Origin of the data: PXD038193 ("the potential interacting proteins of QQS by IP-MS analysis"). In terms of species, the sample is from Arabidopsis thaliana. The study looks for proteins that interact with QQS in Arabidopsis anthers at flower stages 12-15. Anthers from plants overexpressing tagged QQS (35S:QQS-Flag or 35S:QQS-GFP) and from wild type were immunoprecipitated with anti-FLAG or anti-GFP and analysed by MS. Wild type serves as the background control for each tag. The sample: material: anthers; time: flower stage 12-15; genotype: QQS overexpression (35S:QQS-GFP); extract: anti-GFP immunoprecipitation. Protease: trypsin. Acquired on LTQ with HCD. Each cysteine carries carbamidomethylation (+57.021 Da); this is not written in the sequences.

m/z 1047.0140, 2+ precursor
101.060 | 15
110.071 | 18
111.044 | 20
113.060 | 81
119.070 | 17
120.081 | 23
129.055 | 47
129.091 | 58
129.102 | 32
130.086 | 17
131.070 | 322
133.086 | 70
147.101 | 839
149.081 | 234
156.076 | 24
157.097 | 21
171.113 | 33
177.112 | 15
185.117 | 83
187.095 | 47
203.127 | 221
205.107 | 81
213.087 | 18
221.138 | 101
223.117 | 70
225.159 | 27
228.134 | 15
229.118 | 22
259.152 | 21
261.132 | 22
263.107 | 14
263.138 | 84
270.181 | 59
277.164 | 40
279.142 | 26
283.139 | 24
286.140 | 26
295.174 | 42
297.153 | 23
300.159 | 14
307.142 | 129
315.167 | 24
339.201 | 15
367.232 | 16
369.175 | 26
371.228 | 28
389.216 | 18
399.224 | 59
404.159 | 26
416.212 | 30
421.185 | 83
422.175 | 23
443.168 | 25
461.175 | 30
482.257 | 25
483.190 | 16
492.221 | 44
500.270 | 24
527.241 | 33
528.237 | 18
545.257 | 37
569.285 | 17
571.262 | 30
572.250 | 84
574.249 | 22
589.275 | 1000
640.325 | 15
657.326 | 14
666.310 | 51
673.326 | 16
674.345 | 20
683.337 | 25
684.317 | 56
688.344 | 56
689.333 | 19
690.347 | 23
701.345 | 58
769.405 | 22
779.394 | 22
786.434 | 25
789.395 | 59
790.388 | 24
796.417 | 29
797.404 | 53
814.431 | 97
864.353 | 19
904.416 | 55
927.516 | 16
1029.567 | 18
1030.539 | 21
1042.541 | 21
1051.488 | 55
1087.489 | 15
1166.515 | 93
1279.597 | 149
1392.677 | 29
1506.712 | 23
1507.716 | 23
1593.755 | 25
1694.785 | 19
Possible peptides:
- LGVETSNIIDFDTVPANCK (prob. 0.99)
Mods: only the fixed ones; Monoisotopic mass: 2092.0147 Da; Mass error: -0.6 ppm; Neutral mass: 2092.013 Da; Peptide ends: one end was not made by the enzyme; Residues whose order the peaks leave open: L1-G2, C18-K19
Identified fragments:
m/z 589.275: y5
m/z 1279.597: y11
m/z 307.142: y2
m/z 814.431: b8
m/z 1166.515: y10
m/z 572.250: y5-17
m/z 421.185: y3
m/z 399.224: b4
m/z 789.395: y7
m/z 270.181: b3
m/z 701.345: b7
m/z 684.317: b7-17
m/z 688.344: y6
m/z 1051.488: y9
m/z 904.416: y8
m/z 797.404: b8-17
m/z 492.221: y4
m/z 171.113: b2
m/z 129.102: y1-18
m/z 416.212: TSNI internal
m/z 1392.677: y12
m/z 796.417: b8-18
m/z 371.228: a4
m/z 286.140: GVE internal
m/z 404.159: y3-17
m/z 443.168: PANC internal
m/z 482.257: b5-18
m/z 683.337: b7-18
m/z 786.434: a8
m/z 1593.755: y14
m/z 283.139: PAN internal
m/z 315.167: SNI internal
m/z 500.270: b5
m/z 1507.716: y13 M+1
m/z 297.153: SNI-18 internal
m/z 1506.712: y13
m/z 120.081: immonium F
m/z 229.118: VE internal
m/z 157.097: GV internal
m/z 1042.541: b10
m/z 1694.785: y15
m/z 569.285: b6-18
m/z 130.086: y1-17
m/z 927.516: b9
m/z 228.134: NI internal